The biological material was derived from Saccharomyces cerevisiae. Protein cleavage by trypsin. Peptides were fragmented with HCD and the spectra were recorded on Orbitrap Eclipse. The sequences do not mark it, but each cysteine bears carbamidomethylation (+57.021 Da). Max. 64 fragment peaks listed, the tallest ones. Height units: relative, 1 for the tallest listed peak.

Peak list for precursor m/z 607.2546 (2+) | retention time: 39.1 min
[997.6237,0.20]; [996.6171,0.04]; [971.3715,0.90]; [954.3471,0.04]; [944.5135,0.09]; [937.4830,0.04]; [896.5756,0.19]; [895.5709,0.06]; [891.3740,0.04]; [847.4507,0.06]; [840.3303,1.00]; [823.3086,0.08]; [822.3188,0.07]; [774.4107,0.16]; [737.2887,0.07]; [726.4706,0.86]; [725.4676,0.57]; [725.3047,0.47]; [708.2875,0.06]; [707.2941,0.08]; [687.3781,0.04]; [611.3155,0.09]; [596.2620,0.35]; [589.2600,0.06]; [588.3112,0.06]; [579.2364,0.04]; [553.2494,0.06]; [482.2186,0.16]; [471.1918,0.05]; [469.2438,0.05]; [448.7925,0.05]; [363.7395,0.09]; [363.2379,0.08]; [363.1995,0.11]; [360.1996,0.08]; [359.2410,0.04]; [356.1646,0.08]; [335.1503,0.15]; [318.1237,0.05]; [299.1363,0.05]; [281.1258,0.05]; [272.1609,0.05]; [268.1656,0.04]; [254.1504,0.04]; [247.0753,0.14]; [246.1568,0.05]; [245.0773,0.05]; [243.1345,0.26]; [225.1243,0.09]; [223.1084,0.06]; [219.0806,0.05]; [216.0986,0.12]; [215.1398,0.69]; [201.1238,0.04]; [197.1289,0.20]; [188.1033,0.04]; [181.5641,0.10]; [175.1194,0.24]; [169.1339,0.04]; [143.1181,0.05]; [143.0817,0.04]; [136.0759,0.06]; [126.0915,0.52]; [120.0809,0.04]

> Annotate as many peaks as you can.
ion	m/z
immonium F	120.0809
y1	175.1194
a2	215.1398
int(MD-CO)	219.0806
b2-H2O	225.1243
b2	243.1345
int(DE)	245.0773
int(MD)	247.0753
y2-NH3	318.1237
y2	335.1503
b3-H2O	356.1646
b4-H2O	471.1918
y3	482.2186
y4-NH3	579.2364
y4	596.2620
y5-H2O	707.2941
y5	725.3047
y6-H2O	822.3188
y6-NH3	823.3086
y6	840.3303
y7-NH3	954.3471
y7	971.3715

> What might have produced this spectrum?
ELMDENFCR, 99%

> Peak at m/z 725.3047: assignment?
The ion observed at m/z 725.3047 is y5. It represents the last 5 residues (ENFCR), charge 1+.

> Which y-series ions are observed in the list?
y1, y2, y3, y4, y5, y6 and y7.

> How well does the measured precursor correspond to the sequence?
Error in ppm: +3.5 (calculated m/z 607.2524).

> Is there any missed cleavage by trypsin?
No missed cleavages.